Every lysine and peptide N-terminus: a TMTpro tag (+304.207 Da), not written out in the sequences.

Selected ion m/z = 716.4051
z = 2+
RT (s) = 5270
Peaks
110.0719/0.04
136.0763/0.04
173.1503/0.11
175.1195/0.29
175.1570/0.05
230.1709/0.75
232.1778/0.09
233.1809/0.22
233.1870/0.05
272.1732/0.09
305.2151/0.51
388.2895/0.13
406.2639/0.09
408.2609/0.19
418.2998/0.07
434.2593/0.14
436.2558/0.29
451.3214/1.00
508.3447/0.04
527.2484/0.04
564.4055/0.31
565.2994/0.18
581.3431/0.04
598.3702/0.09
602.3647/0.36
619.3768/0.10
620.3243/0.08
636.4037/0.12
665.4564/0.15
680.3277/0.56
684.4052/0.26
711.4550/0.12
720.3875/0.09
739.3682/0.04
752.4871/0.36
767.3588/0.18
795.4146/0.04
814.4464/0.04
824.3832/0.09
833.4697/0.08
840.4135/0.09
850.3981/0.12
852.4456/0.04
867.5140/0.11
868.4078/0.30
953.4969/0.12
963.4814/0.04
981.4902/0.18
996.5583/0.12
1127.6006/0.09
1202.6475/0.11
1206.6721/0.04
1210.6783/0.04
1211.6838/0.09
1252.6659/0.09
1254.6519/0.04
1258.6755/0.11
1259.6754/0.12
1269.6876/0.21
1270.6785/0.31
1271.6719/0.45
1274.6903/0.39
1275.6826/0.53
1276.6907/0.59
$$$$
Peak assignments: 305.22 [whole tag], 408.26 [a1], 434.26 [y5^2], 436.26 [b1], 451.32 [y1], 564.41 [y2], 565.30 [b2], 665.46 [y3], 680.33 [b3], 739.37 [a4], 752.49 [y4], 767.36 [b4], 840.41 [a5], 850.40 [b5-H2O], 867.51 [y5], 868.41 [b5], 953.50 [a6], 963.48 [b6-H2O], 981.49 [b6], 996.56 [y6]
Best match: MEDSTLK - 99%
Chemical formula: C49[13C]14H108N10[15N]4O20S | Calculated mass: 1430.7936 Da | Mass error: +1.4 ppm | Bond coverage: 6 of 6 | Neutral mass: 1430.796 Da | Order taken from the database: none

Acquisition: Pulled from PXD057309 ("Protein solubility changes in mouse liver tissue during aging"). Source species: Mus musculus. Sample conditions: run type: fraction series; material: liver; fraction: 31. The protein sample was treated with trypsin for digestion. Recorded with HCD fragmentation (instrument: Orbitrap Exploris 480).